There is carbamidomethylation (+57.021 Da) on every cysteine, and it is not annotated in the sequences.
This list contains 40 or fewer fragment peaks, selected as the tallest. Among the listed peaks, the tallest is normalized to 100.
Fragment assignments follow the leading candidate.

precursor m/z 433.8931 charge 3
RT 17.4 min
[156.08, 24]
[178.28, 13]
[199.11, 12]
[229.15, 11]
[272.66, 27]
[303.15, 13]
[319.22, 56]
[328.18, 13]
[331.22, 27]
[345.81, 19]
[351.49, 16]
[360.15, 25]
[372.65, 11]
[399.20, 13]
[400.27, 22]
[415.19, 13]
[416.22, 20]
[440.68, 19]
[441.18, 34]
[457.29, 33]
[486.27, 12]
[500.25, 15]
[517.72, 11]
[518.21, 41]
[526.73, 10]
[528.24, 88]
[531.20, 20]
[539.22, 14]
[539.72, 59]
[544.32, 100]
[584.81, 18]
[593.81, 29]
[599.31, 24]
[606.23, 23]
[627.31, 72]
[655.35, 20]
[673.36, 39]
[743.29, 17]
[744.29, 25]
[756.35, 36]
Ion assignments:
mz,ion
229.15,y4(2+)
272.66,y5(2+)
328.18,y6-18(2+)
399.20,b3
400.27,y3
415.19,ERE internal
457.29,y4
500.25,a4
528.24,b4
544.32,y5
584.81,y10-18(2+)
593.81,y10(2+)
599.31,a5
627.31,b5
655.35,y6-18
673.36,y6
756.35,b6
What it could be:
1. (+42.01)-AEREVESGPRK (confidence 0.99)
Formula: C53H90N18O20 | Theoretical neutral mass: 1298.6579 Da | Mass error: -0.3 ppm | Intensity explained: 52% | Backbone bonds with an ion: 7 of 10 | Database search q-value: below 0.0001 | Protein: Zinc finger MYM-type protein 4 (ZMYM4, Q5VZL5) | Measured neutral mass: 1298.657 Da

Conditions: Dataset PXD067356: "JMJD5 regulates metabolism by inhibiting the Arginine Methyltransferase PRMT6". The study covers Homo sapiens and Mus musculus. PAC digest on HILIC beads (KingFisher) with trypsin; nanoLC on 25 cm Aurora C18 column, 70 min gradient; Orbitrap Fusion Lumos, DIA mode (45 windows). The sample: genotype: JMJD5 catalytically dead mutant. The peptides come from proteins digested with trypsin. Note that the data were acquired on Orbitrap Fusion Lumos with HCD fragmentation.